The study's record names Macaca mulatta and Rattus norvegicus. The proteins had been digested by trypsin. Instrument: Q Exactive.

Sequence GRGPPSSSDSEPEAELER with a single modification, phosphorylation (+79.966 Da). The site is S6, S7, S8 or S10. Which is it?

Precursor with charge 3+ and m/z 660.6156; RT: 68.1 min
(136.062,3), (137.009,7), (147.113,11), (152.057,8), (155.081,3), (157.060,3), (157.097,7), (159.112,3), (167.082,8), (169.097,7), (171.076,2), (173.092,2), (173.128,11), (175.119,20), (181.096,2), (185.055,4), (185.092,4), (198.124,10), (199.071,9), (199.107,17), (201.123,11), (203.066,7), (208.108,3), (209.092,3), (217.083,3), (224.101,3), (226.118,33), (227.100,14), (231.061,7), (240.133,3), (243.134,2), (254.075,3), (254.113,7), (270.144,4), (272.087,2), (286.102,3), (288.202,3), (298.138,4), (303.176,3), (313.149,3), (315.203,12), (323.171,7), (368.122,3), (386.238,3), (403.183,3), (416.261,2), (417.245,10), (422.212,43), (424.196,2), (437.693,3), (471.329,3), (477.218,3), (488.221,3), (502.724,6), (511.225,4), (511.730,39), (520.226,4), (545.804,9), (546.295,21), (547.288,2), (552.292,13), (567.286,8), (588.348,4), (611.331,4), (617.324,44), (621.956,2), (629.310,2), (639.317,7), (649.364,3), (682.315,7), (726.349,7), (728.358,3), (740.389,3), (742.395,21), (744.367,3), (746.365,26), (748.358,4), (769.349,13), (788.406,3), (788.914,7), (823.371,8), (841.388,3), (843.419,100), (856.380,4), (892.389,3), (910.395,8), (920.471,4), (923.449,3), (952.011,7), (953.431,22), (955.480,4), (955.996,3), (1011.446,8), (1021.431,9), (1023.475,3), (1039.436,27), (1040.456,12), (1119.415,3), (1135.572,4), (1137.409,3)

Result: site S10, GRGPPSSSDS[Phospho]EPEAELER. Checked against b8+ at 726.349 and b9+ at 841.388: S10 fits, no fit for S8. For b7+ at 639.317, b8+ at 726.349 and b9+ at 841.388, S10 gives a match and placement on S7 gives none. Ion evidence (b6+ at 552.292, b7+ at 639.317 and b8+ at 726.349) fits S10, not S6.

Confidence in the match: fairly high
Alternative assignments: GRGPPSSS[Phospho]DSEPEAELER (very low)
Ion assignments, taking the likeliest candidate: 175.119 [y1+], 417.245 [y3+], 546.295 [y4+], 617.324 [y5+], 746.365 [y6+], 843.419 [y7+], 422.212 [y7++], 552.292 [b6+], 639.317 [b7+], 726.349 [b8+], 841.388 [b9+], 1137.409 [b11+], 728.358 [y6-H2O+], 823.371 [b9-H2O+], 910.395 [b10-H3PO4+], 1039.436 [b11-H3PO4+], 1119.415 [b11-H2O+], 520.226 [b11-H3PO4++], 155.081 [int(GP)], 157.097 [int(PS-CO)], 167.082 [int(PS-H2O)], 185.055 [int(SD-H2O)], 185.092 [int(PS)], 199.107 [int(EP-CO)], 203.066 [int(SD)], 209.092 [int(EP-H2O)], 227.100 [int(EP)], 243.134 [int(EL)], 298.138 [int(PEA)]